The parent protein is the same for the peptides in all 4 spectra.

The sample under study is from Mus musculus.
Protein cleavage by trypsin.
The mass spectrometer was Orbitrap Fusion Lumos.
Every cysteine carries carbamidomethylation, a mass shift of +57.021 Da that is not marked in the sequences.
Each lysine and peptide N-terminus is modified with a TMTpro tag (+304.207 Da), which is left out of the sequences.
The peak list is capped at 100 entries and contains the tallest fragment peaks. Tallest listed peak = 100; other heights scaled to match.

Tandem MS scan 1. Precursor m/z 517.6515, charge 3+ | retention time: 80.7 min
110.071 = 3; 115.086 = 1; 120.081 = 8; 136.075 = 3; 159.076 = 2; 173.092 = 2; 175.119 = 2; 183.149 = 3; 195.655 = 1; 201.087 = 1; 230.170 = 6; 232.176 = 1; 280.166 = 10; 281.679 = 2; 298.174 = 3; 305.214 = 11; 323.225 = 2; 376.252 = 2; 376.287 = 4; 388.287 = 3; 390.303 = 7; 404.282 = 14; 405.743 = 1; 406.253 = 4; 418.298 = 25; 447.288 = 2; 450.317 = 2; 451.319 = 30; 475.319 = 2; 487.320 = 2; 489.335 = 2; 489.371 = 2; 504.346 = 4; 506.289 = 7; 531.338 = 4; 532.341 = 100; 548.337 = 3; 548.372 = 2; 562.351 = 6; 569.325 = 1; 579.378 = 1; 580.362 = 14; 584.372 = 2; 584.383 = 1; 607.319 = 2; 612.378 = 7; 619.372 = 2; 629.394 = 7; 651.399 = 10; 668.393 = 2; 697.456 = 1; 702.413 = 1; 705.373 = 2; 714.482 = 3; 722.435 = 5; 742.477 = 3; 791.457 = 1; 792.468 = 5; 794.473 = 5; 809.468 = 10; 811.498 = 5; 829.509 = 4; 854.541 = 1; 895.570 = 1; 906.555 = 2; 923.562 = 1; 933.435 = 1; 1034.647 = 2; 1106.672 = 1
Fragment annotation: y1 +K 451.319; y2 +E 580.362; y3 +A 651.399; y4 +A 722.435; y5 +S 809.468; b1 +L 418.298; b2 +N 532.341; b3 +P 629.394; b4 +L 742.477; b5 +S 829.509; y2-H2O 562.351; y2-H2O++ 281.679; y5-H2O 791.457; b5-H2O 811.498; a1 390.303; a2 504.346; a4 714.482; internal SA 159.076; internal AE-CO 173.092; internal AE 201.087; internal PLS-H2O 280.166; internal PLS 298.174; intact tag 305.214
Peptide: LNPLSAAEK (confident, 99%)

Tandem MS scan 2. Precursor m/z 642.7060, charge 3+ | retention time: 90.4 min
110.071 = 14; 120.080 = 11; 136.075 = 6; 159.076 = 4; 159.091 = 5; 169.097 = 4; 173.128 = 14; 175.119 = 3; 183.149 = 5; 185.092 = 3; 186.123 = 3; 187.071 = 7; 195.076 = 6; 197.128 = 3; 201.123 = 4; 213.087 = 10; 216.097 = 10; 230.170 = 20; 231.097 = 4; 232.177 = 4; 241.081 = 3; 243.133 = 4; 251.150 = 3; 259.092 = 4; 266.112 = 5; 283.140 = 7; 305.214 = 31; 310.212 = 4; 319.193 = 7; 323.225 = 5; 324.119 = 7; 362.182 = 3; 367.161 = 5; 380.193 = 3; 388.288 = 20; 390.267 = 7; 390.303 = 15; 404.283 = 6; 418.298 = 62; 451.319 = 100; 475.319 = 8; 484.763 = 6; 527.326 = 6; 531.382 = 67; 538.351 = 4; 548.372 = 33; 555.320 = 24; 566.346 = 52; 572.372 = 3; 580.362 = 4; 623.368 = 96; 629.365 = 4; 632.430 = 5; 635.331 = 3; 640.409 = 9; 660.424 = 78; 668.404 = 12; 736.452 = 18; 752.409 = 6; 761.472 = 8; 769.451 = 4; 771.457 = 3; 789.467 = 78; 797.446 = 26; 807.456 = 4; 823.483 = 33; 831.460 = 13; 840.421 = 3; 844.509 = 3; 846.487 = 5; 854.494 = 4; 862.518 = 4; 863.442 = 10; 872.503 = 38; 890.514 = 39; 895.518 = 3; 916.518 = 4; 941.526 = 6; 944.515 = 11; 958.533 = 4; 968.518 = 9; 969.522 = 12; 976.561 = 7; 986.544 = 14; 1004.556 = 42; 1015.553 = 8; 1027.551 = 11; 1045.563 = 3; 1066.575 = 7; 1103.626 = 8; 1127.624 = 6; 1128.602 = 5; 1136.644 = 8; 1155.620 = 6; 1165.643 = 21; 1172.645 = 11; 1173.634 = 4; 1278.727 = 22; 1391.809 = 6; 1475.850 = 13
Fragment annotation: y1 +K 451.319; y2 +D 566.346; y3 +G 623.368; y4 +L 736.452; y5 +S 823.483; b1 +I 418.298; b2 +L 531.382; b3 +E 660.424; b4 +E 789.467; b5 +T 890.514; b6 +N 1004.556; b7 +V 1103.626; b4-H2O 771.457; b5-H2O 872.503; b6-H2O 986.544; b8-H2O 1172.645; b8-NH3 1173.634; a1 390.303; a3 632.430; a4 761.472; a5 862.518; a6 976.561; internal SL-CO 173.128; internal SL 201.123; internal ET-H2O 213.087; internal TN 216.097; internal ET 231.097; internal EE-H2O 241.081; internal LE 243.133; internal EE 259.092; intact tag 305.214
Peptide: ILEETNVSLGDK (confident, 99%)

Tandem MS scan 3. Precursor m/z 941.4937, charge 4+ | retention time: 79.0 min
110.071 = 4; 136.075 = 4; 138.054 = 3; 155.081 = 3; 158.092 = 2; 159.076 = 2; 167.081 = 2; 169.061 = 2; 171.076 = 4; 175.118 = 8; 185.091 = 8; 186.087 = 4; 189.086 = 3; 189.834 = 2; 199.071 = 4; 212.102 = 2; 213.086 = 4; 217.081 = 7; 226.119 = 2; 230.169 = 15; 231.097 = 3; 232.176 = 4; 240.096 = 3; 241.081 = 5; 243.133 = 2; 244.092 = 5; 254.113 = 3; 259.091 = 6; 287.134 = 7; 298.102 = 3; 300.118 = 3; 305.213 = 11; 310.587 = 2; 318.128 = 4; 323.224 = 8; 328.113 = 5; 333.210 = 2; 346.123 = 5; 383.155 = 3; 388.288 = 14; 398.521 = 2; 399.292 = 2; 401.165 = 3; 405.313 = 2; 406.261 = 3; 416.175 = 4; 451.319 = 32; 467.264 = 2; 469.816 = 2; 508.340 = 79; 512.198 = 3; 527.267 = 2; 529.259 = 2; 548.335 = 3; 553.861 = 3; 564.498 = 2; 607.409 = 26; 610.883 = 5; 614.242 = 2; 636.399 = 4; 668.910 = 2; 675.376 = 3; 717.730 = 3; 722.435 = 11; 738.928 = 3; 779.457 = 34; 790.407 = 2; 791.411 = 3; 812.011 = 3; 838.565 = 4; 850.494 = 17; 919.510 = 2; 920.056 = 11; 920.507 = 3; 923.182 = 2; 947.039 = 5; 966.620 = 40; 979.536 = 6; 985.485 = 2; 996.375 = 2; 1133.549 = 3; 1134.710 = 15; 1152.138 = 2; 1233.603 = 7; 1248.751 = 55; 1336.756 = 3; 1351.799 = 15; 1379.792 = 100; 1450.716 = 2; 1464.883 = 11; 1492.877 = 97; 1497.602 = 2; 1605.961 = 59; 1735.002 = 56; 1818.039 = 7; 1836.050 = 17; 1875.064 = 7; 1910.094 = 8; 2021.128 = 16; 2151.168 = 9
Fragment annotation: y1 +K 451.319; y2 +G 508.340; y3 +V 607.409; y4 +D 722.435; y5 +G 779.457; y6 +A 850.494; y7 +E 979.536; b1 +T 406.261; b2 +K 838.565; b3 +Q 966.620; b5 +PA 1134.710; b6 +N 1248.751; b7 +M 1379.792; b8 +I 1492.877; b9 +L 1605.961; b10 +E 1735.002; b11 +T 1836.050; b12++ +G 947.039; b13 +Q 2021.128; b11-H2O 1818.039; b12-H2O 1875.064; a7 1351.799; a8 1464.883; internal AN-CO 158.092; internal TG 159.076; internal TS-H2O 171.076; internal AN 186.087; internal TS 189.086; internal ES-H2O 199.071; internal ET-H2O 213.086; internal ES 217.081; internal QP 226.119; internal ET 231.097; internal EE-H2O 241.081; internal LE 243.133; internal AGD 244.092; internal EE 259.091; internal TGQ 287.134; internal SET-H2O 300.118; internal SET 318.128; internal ESE-H2O 328.113; internal ESE 346.123; internal ETGQ 416.175; internal PANMI 527.267; intact tag 305.213
Peptide: TKQPANMILETGQESETTSEEAGDVGK (confident, 99%)

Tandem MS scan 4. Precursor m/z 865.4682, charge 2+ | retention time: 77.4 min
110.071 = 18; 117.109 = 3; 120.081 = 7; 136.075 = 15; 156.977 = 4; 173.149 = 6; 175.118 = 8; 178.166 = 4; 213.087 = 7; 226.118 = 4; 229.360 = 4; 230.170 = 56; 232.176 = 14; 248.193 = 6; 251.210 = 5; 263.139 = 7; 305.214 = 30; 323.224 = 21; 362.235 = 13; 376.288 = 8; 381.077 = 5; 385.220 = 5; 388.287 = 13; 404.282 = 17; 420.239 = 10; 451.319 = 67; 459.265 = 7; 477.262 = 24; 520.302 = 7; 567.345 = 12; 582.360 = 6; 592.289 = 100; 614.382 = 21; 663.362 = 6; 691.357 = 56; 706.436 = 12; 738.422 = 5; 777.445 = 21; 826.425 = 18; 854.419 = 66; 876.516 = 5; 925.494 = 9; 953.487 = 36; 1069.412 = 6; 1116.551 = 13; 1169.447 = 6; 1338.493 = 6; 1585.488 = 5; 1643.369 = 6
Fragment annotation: y1 +K 451.319; y2 +Y 614.382; y3 +Y 777.445; y4 +V 876.516; b1 +G 362.235; b2 +D 477.262; b3 +D 592.289; b4 +V 691.357; b5 +Y 854.419; b6 +V 953.487; b7 +Y 1116.551; a4 663.362; a5 826.425; a6 925.494; internal VY 263.139; immonium Y 136.075; intact tag 305.214
Peptide: GDDVYVYYK (confident, 99%)

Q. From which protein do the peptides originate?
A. Transport and Golgi organization protein 1 homolog (Mia3, Q8BI84).